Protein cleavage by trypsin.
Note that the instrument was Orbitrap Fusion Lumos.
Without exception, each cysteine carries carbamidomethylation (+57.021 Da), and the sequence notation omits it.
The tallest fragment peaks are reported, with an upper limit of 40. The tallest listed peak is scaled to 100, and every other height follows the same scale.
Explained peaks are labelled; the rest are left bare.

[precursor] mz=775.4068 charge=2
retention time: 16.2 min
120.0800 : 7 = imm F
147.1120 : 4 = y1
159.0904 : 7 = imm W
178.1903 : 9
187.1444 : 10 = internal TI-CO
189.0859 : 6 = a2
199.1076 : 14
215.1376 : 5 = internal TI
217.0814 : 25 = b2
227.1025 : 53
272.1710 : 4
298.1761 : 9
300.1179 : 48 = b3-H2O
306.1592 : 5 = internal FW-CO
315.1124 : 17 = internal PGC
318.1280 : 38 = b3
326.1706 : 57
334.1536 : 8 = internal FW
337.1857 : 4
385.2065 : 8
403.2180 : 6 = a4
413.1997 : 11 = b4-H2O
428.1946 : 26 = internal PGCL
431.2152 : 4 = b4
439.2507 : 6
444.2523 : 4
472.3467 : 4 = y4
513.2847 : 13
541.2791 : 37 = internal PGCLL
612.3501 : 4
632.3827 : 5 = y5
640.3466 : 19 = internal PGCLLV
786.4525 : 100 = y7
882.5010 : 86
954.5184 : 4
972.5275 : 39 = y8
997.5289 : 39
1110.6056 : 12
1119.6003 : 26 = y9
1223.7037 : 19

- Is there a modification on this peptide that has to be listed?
  Negative.

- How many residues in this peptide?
  Length: 13 residues.

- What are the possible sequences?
  TDTIFWPGCLLVK (firm, 99%)